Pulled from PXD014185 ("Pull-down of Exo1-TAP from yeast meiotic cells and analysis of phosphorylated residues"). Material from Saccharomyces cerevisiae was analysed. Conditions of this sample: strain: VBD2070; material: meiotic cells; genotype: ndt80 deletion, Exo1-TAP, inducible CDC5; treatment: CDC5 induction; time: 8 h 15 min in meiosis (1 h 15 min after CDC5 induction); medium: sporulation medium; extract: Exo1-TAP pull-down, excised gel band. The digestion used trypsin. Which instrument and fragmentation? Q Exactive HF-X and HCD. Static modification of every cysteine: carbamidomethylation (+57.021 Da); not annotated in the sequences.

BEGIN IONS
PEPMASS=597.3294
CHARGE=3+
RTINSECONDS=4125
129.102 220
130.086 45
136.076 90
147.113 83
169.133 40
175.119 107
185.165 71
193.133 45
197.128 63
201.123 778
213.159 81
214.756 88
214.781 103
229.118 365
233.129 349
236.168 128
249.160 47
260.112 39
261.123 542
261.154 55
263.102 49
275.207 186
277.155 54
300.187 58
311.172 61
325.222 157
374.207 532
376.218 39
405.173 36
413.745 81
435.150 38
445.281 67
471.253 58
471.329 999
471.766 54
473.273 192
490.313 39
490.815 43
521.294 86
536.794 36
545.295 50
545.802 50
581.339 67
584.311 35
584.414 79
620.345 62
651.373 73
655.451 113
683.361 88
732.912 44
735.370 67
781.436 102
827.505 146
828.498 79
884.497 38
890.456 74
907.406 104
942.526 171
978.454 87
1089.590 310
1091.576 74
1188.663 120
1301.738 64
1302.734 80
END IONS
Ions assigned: y1-H2O = 129.102 | y1-NH3 = 130.086 | immonium Y = 136.076 | y1 = 147.113 | int(PV-CO) = 169.133 | int(LV-CO) = 185.165 | int(PV) = 197.128 | a2 = 201.123 | int(LV) = 213.159 | b2 = 229.118 | int(PY-CO) = 233.129 | y4++ = 236.168 | int(YL-CO) = 249.160 | int(PY) = 261.123 | int(FD) = 263.102 | y2 = 275.207 | int(YL) = 277.155 | int(PVK) = 325.222 | int(PYL) = 374.207 | int(FDGD) = 435.150 | y4 = 471.329 | y9++ = 471.766 | int(PYLV) = 473.273 | y14+++ = 521.294 | y10-NH3++ = 536.794 | y10++ = 545.295 | y10++ iso1 = 545.802 | b5-H2O = 584.311 | y5 = 584.414 | int(PYLVF) = 620.345 | y12++ = 651.373 | y6 = 655.451 | y13++ = 732.912 | int(PYLVFD) = 735.370 | y14++ = 781.436 | y8 = 827.505 | y9 = 942.526 | y10 = 1089.590 | y11 = 1188.663 | y12 = 1301.738 | y12 iso1 = 1302.734
Hits:
1. VEPYLVFDGDAIPVKK: 99%
Mods: none; Monoisotopic mass: 1788.9662 Da; Precursor mass error: +0.1 ppm; Matched intensity: 82%; Backbone bonds with an ion: 12 of 15; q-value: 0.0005; Observed mass: 1788.966 Da; Order not shown by the fragments: V1-E2, G9-D10, P13-V14